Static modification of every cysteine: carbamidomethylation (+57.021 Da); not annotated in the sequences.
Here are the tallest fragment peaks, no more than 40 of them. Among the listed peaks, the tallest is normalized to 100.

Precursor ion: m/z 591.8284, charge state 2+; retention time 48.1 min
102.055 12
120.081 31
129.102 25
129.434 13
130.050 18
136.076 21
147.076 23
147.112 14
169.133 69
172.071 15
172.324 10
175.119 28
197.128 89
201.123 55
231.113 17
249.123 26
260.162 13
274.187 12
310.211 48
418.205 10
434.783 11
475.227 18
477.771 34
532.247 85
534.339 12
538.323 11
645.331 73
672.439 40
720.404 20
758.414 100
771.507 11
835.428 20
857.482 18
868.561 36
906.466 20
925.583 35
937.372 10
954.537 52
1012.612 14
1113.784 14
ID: DIPVLIGGGGER (confidence 99%)
Modified residues: none; Error: +1.5 ppm; Cleavages seen: 8 of 11; Protein: Possible oxidoreductase (Rv0044c, P71701); Residues the ladder does not order: D1-I2, G9-E11
Annotation: 175.119 = y1 | 418.205 = y4 | 475.227 = y5 | 532.247 = y6 | 645.331 = y7 | 758.414 = y8 | 857.482 = y9 | 954.537 = y10 | 477.771 = y10++ | 538.323 = b5 | 201.123 = a2 | 169.133 = PV-CO internal | 197.128 = PV internal | 310.211 = IPV internal | 102.055 = imm E
Likely co-fragmented peptide: NGSGPVGLILTR/2 at m/z 592.34, with 172.071 = b2 | 672.439 = y6 | 771.507 = y7 | 868.561 = y8 | 925.583 = y9 | 1012.612 = y10

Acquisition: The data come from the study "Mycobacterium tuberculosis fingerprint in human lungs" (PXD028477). The study's record names Homo sapiens and Mycobacterium tuberculosis H37Rv. Conditions of this sample: material: exhaled breath condensate; extract: total protein, trypsin digest. For digestion, trypsin was used. Instrument | Q Exactive HF-X.